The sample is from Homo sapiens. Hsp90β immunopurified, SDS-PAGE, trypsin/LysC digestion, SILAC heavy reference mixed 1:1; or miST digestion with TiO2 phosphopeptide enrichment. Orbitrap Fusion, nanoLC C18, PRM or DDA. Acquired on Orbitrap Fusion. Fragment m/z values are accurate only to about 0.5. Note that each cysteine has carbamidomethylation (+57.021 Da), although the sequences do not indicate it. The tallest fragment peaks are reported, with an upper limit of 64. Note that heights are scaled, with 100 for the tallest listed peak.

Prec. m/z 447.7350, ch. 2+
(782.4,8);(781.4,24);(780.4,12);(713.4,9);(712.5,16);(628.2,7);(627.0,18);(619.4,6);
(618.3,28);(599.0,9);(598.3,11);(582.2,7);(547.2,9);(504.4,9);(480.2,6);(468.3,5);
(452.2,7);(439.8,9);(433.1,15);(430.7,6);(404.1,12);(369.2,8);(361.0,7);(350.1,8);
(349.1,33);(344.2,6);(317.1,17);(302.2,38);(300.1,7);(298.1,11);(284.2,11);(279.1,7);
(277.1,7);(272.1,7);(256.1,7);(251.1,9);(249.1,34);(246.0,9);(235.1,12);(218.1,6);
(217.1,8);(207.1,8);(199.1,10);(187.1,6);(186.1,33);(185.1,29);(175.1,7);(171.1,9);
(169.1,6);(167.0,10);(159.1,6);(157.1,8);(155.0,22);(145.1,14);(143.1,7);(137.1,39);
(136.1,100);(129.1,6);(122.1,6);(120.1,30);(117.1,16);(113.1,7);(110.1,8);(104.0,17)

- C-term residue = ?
  Lysine, symbol K.

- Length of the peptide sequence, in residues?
  7 residues.

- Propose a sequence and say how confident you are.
  #1 IYANMFK[+8.0142], very strong

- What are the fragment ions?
    155.0 y1
  302.2 y2
  433.1 y3
  547.2 y4
  618.3 y5
  781.4 y6
  277.1 b2
  284.2 y2-H2O
  249.1 a2
  104.0 imm. M
  120.1 imm. F
  136.1 imm. Y
  619.4 y5 iso1
  782.4 y6 iso1

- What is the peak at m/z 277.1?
  That peak, m/z 277.1, is b2: the first 2 residues (IY), charge 1+.

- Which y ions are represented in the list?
  y1, y2, y3, y4, y5 and y6.

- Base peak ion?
  For m/z 136.1, the assignment is imm. Y: the immonium ion of tyrosine.